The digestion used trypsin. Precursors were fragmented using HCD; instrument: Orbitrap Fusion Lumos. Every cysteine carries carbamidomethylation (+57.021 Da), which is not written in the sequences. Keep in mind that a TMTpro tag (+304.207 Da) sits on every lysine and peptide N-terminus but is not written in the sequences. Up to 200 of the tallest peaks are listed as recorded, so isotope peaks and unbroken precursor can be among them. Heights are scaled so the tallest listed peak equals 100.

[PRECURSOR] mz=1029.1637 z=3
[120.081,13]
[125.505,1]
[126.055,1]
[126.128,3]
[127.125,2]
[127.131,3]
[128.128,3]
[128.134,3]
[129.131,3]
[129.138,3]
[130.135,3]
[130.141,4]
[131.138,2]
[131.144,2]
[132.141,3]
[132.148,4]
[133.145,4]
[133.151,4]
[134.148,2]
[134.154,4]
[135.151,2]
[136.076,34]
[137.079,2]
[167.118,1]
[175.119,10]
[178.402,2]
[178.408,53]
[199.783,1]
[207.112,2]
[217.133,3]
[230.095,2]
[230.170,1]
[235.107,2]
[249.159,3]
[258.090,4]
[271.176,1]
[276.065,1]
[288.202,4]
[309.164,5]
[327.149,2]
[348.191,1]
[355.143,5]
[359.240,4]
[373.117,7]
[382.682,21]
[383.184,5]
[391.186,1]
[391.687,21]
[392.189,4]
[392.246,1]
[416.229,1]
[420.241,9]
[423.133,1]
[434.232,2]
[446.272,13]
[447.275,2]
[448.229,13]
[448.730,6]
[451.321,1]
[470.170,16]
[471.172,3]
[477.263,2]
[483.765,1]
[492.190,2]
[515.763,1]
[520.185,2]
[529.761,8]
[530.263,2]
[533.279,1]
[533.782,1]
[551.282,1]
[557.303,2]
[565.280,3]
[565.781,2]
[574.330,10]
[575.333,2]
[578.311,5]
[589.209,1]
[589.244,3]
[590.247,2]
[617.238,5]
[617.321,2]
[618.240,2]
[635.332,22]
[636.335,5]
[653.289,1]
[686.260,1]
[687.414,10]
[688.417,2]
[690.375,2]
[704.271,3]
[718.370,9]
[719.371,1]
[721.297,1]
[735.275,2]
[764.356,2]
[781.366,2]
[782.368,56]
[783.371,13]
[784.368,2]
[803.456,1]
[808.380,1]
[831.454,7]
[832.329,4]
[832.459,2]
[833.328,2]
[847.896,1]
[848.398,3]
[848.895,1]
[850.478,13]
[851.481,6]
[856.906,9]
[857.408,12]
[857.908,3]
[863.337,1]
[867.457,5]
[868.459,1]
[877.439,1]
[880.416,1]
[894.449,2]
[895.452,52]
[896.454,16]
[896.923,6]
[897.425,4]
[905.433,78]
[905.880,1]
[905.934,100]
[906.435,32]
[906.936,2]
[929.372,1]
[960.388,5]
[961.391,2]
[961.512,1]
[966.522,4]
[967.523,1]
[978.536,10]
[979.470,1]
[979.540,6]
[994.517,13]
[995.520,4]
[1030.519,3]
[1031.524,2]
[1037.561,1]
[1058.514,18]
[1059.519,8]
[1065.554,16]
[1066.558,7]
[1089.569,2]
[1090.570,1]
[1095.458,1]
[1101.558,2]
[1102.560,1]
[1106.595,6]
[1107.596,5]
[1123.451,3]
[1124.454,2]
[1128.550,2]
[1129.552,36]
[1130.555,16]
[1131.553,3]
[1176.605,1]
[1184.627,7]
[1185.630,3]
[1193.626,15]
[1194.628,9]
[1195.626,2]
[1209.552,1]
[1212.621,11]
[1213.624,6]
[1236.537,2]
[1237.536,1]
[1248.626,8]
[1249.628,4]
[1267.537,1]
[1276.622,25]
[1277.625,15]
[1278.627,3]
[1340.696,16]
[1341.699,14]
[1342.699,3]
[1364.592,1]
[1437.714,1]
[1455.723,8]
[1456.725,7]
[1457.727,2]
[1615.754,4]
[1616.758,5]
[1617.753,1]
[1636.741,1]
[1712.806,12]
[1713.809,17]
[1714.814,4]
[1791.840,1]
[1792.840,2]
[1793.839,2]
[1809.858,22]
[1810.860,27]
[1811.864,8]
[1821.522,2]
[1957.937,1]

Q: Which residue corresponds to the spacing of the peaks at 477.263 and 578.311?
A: With a residue mass of 101.048, threonine (T) matches the gap of 101.048.

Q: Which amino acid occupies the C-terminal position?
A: Arginine, R.

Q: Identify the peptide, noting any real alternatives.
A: DGTGM(ox)LYAFPPCDFSQQYLQSALR (99%)

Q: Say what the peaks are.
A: 175.119 is y1; 288.202 is y2; 359.240 is y3; 446.272 is y4; 574.330 is y5; 687.414 is y6; 850.478 is y7; 978.536 is y8; 1106.595 is y9; 1193.626 is y10; 1340.696 is y11; 1455.723 is y12; 1615.754 is y13; 808.380 is y13^2; 1712.806 is y14; 856.906 is y14^2; 1809.858 is y15; 905.433 is y15^2; 420.241 is b1; 477.263 is b2; 578.311 is b3; 635.332 is b4; 782.368 is b5; 895.452 is b6; 1058.514 is b7; 1129.552 is b8; 1276.622 is b9; 271.176 is y2-17; 557.303 is y5-17; 961.512 is y8-17; 1089.569 is y9-17; 1176.605 is y10-17; 1437.714 is y12-18; 847.896 is y14-18^2; 848.398 is y14-17^2; 1791.840 is y15-18; 1792.840 is y15-17; 896.923 is y15-17^2; 617.321 is b4-18; 718.370 is b5-64; 764.356 is b5-18; 831.454 is b6-64; 877.439 is b6-18; 994.517 is b7-64; 1065.554 is b8-64; 1212.621 is b9-64; 392.246 is a1; 867.457 is a6; 1030.519 is a7; 1101.558 is a8; 1248.626 is a9; 207.112 is YA-28 internal; 230.095 is PC-28 internal; 235.107 is YA internal; 258.090 is PC internal; 276.065 is CD internal; 348.191 is LYA internal; 355.143 is PPC internal; 373.117 is PCD internal; 423.133 is CDF internal; 470.170 is PPCD internal; 520.185 is PCDF internal; 617.238 is PPCDF internal; 704.271 is PPCDFS internal; 735.275 is PCDFSQ internal; 120.081 is imm F; 136.076 is imm Y; 126.128 is reporter ion; 127.125 is reporter ion; 127.131 is reporter ion; 128.128 is reporter ion; 128.134 is reporter ion; 129.131 is reporter ion; 129.138 is reporter ion; 130.135 is reporter ion; 130.141 is reporter ion; 131.138 is reporter ion; 131.144 is reporter ion; 132.141 is reporter ion; 132.148 is reporter ion; 133.145 is reporter ion; 133.151 is reporter ion; 134.148 is reporter ion; 134.154 is reporter ion; 135.151 is reporter ion; 137.079 is imm Y iso1; 447.275 is y4 iso1; 471.172 is PPCD internal iso1; 575.333 is y5 iso1; 618.240 is PPCDF internal iso1; 636.335 is b4 iso1; 688.417 is y6 iso1; 719.371 is b5-64 iso1; 783.371 is b5 iso1; 784.368 is b5 iso2; 832.459 is b6-64 iso1; 848.895 is y14-17^2 iso1; 851.481 is y7 iso1; 857.408 is y14^2 iso1; 857.908 is y14^2 iso2; 868.459 is a6 iso1; 896.454 is b6 iso1; 897.425 is y15-17^2 iso1; 905.934 is y15^2 iso1; 906.435 is y15^2 iso2; 906.936 is y15^2 iso3; 979.540 is y8 iso1; 995.520 is b7-64 iso1; 1031.524 is a7 iso1; 1059.519 is b7 iso1; 1066.558 is b8-64 iso1; 1090.570 is y9-17 iso1; 1102.560 is a8 iso1; 1107.596 is y9 iso1; 1130.555 is b8 iso1; 1131.553 is b8 iso2; 1194.628 is y10 iso1; 1195.626 is y10 iso2; 1213.624 is b9-64 iso1; 1249.628 is a9 iso1; 1277.625 is b9 iso1; 1278.627 is b9 iso2; 1341.699 is y11 iso1; 1342.699 is y11 iso2; 1456.725 is y12 iso1; 1457.727 is y12 iso2; 1616.758 is y13 iso1; 1617.753 is y13 iso2; 1713.809 is y14 iso1; 1714.814 is y14 iso2; 1793.839 is y15-17 iso1; 1810.860 is y15 iso1; 1811.864 is y15 iso2

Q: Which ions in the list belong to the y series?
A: y1, y2, y3, y4, y5, y6, y7, y8, y9, y10, y11, y12, y13, y14 and y15.